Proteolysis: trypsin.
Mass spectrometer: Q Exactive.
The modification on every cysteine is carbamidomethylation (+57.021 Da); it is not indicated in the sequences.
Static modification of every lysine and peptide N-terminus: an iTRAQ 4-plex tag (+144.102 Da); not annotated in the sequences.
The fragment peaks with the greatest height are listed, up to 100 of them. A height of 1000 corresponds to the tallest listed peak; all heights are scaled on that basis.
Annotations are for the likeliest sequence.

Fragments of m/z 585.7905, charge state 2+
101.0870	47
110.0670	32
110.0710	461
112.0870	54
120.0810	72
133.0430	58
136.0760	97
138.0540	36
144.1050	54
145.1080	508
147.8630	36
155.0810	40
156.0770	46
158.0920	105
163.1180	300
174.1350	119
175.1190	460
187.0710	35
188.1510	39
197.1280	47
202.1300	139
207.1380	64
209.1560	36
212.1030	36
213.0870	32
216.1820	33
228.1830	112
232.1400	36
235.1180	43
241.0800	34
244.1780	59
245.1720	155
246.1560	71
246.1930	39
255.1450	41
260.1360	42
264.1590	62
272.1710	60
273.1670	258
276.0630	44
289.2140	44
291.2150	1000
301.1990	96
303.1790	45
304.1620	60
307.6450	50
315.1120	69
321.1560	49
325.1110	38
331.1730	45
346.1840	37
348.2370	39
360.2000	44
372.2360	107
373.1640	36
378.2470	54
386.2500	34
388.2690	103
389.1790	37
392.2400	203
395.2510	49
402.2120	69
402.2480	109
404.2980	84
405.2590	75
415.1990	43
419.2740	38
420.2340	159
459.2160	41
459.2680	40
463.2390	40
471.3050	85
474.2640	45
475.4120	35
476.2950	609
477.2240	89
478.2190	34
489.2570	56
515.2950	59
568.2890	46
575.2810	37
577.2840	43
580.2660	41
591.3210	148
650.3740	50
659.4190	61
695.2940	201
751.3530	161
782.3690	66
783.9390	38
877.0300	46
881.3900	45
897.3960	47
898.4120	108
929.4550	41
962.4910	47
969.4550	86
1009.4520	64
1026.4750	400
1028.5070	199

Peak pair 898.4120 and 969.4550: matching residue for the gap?
The residue mass of alanine (A) is 71.0371, which matches the gap of 71.0430.

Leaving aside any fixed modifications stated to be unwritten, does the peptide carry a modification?
Yes; deamidation on N5.

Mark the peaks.
291.2150: y1, 476.2950: y3, 145.1080: cleaved tag, 273.1670: b2, 392.2400: a3, 695.2940: b5, 751.3530: y5, 420.2340: b3, 245.1720: a2, 591.3210: y4, 202.1300: b1, 174.1350: a1, 402.2480: y2-NH3, 898.4120: y6, 969.4550: y7, 120.0810: imm(F), 133.0430: imm(C(cam)), 881.3900: y6-NH3, 577.2840: p-NH3(2+), 580.2660: b4, 459.2680: y3-NH3, 419.2740: y2

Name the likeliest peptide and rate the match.
GAFCN[Deamidated]GQK (0.99)

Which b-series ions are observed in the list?
b1, b2, b3, b4 and b5.

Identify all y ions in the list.
y1, y2, y3, y4, y5, y6 and y7.